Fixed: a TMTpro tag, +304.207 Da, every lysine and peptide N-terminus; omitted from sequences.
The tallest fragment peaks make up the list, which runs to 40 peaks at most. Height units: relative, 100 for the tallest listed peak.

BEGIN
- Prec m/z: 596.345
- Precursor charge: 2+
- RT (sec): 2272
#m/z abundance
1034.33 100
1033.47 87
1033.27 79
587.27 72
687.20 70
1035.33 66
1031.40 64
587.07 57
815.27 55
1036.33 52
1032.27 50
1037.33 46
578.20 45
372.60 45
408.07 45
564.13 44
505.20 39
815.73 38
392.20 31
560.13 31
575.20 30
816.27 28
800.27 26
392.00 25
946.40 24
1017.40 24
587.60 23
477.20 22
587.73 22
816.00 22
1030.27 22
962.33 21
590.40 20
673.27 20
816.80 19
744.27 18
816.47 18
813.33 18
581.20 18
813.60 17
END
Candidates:
  SLPAAAMAR, confident, 99%
Modifications: only the fixed ones; Formula: C45[13C]7H91N13[15N]2O14S; Explained intensity: 27%; Bonds covered: 8 of 8; Residues the ladder does not order: none
Peaks accounted for: 590.40 [y6] | 687.20 [y7] | 800.27 [y8] | 392.20 [b1] | 505.20 [b2] | 673.27 [b4] | 744.27 [b5] | 815.27 [b6] | 946.40 [b7] | 1017.40 [b8] | 477.20 [a2] | 587.27 [parent-H2O++]

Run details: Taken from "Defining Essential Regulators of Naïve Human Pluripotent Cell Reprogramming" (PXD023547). The biological source of the sample is Homo sapiens. Dual cross-linking (DSG, formaldehyde), feeder depletion, nuclear chromatin sonication, anti-PCGF3+5 immunoprecipitation, on-bead trypsin digestion, TMT 16-plex labelling (qPLEX-RIME), Orbitrap Fusion Lumos LC-MS/MS; processed in Proteome Discoverer. Recorded for this sample: material: pluripotent stem cell chromatin; extract: anti-PCGF3+5 chromatin immunoprecipitation (RIME). The digest was prepared with trypsin. Run on Orbitrap Fusion Lumos, fragmented with CID. Expect fragment mass errors of up to 0.5 m/z.